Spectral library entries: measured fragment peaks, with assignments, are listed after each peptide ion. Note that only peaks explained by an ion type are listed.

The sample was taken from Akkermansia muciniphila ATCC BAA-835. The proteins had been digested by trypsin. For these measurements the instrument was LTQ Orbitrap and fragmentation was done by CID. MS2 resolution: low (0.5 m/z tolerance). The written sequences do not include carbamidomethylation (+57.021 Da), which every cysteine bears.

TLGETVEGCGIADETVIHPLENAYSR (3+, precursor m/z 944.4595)
<peaks>
    1308.91[19%] [y24++]
    1216.04[27%] [y22++]
    1165.52[24%] [y21++]
    1116.00[65%] [y20++]
    1107.22[13%] [y20-H2O++ or y20-NH3++]
    1100.63[2%] [b11-H2O iso1]
    1099.55[3%] [b11-H2O]
    1087.59[5%] [y9 iso1]
    1086.53[10%] [y9]
    1051.87[100%] [y19++]
    1023.30[22%] [y18++]
    929.38[3%] [b9-H2O]
    914.47[5%] [y16++]
    873.43[33%] [b17++]
    867.37[15%] [y24-H2O+++ or y24-NH3+++]
    858.20[26%] [y15++]
    822.45[6%] [y14++]
    713.13[3%] [b7-H2O iso1]
    712.09[9%] [b7-H2O]
    601.17[5%] [b6]
    584.20[2%] [b6-H2O iso1]
    583.17[6%] [b6-H2O]
</peaks>
Reliability: high, 99%

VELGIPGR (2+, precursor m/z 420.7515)
<peaks>
    741.47[3%] [y7]
    612.42[100%] [y6]
    512.06[54%] [b5]
    499.28[50%] [y5]
    494.17[3%] [b5-H2O]
    484.23[7%] [a5]
    442.36[11%] [y4]
    411.69[14%] [precursor-H2O++]
    399.12[8%] [b4]
    341.86[23%] [b3]
    329.26[50%] [y3]
    306.69[4%] [y6++]
    228.89[71%] [b2]
    200.99[22%] [a2]
</peaks>
Reliability: high, 99%

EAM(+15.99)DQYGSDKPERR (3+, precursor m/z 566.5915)
<peaks>
    1350.64[2%] [y11]
    1013.24[2%] [b9]
    749.47[4%] [y12++]
    736.25[8%] [b6-H2O]
    675.88[30%] [y11++]
    618.58[38%] [y10++]
    609.79[12%] [y10-NH3++ or y10-H2O++]
    554.62[79%] [y9++]
    539.35[100%] [y4-H2O]
    500.00[16%] [y12+++]
    472.86[17%] [y8++]
    445.06[12%] [b4-H2O or y11-H2O+++]
    444.34[3%] [y7++]
    343.34[34%] [y5++]
    330.05[7%] [b3-H2O]
</peaks>
Reliability: high, 99%